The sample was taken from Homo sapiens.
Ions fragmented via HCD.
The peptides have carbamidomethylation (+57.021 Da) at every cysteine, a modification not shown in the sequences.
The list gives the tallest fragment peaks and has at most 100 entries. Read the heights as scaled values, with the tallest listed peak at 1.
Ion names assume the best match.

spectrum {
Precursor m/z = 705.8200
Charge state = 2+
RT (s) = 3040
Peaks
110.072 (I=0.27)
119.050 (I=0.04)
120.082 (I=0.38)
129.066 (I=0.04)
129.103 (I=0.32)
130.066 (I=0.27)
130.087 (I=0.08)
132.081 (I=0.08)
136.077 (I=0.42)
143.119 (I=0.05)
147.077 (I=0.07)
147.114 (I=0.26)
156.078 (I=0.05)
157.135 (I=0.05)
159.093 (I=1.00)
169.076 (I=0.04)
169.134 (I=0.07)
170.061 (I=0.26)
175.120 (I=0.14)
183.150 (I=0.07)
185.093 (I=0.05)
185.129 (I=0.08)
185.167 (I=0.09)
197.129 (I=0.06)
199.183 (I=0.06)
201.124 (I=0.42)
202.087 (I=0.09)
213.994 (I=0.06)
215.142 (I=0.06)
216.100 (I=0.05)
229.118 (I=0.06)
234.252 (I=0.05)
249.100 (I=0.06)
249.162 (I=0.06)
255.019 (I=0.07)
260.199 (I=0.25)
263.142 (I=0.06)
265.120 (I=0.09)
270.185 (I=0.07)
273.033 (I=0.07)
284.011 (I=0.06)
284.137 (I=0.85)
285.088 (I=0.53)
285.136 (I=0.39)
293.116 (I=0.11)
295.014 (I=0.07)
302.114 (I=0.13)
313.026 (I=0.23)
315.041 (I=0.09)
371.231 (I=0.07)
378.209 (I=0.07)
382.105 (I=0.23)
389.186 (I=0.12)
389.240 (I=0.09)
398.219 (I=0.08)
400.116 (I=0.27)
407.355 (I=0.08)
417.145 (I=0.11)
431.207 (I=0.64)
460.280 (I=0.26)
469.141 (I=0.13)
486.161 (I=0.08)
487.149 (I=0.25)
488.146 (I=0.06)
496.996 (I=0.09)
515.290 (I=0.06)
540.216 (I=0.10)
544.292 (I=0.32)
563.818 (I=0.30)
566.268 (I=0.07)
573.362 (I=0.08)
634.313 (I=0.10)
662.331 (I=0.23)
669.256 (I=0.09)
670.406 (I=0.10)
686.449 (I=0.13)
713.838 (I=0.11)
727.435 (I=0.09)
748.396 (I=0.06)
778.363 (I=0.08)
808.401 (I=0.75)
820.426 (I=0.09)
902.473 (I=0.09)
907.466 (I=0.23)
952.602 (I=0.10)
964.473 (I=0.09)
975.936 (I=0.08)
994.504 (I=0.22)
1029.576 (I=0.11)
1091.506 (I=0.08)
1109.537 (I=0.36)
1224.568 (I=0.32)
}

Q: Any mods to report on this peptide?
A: None.

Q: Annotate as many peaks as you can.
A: 147.077: y1; 284.137: y2; 431.207: y3; 544.292: y4; 808.401: y6; 907.466: y7; 994.504: y8; 1109.537: y9; 1224.568: y10; 302.114: b2; 417.145: b3; 129.066: y1-18; 1091.506: y9-18; 486.161: b4-18; 201.124: internal VT; 265.120: internal TY; 285.136: internal FH; 398.219: internal IFH; 110.072: imm H; 120.082: imm F; 136.077: imm Y; 159.093: imm W

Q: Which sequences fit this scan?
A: WDDSVTYIFHQ [90%]

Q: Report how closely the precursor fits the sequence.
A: Theory gives m/z 705.8199; the error is then +0.2 ppm.